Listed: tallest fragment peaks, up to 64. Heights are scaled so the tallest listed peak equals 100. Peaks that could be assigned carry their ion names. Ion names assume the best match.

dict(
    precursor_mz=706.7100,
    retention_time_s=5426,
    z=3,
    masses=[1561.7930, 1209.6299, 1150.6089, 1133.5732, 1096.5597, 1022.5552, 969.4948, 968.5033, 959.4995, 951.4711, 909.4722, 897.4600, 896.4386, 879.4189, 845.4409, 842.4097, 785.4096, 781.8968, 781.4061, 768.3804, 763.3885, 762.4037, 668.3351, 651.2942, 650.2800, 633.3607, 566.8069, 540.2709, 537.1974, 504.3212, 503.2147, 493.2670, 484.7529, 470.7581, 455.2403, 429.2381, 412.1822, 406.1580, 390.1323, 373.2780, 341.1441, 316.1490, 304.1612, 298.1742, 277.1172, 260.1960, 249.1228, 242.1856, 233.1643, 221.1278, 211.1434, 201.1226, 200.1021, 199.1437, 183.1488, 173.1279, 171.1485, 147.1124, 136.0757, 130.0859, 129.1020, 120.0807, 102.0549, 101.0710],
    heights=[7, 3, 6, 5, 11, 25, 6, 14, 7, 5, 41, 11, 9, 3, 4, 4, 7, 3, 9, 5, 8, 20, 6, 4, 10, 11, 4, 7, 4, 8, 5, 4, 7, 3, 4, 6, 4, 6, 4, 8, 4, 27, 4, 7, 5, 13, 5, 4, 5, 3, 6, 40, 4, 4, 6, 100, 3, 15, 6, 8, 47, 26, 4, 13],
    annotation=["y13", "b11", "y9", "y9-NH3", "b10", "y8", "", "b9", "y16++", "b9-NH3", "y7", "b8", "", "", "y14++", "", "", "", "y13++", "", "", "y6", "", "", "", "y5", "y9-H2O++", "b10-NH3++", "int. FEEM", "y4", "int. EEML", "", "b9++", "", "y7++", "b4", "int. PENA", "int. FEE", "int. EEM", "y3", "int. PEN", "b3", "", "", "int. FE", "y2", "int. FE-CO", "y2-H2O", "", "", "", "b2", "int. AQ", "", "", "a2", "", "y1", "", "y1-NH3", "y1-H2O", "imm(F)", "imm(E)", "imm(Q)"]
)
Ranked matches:
* SLDLKPENAQLFEEMLIK (near certain)
Calculated monoisotopic mass: 2117.1078 Da | Mass error: +0.2 ppm | Cleavages seen: 14 of 17 | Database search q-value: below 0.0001 | Precursor neutral mass: 2117.108 Da

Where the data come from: Organism(s): Marchantia polymorpha. Conditions of this sample: run type: fraction series; material: thallus with rhizoids; pooled conditions: Tak-1, Tak-2, Mpfer-1, Mpmri-1; extract: strong cation exchange fractionation; fraction: SCX fraction 8. Digestion protease: trypsin. Spectra were recorded on Q Exactive Plus using HCD fragmentation.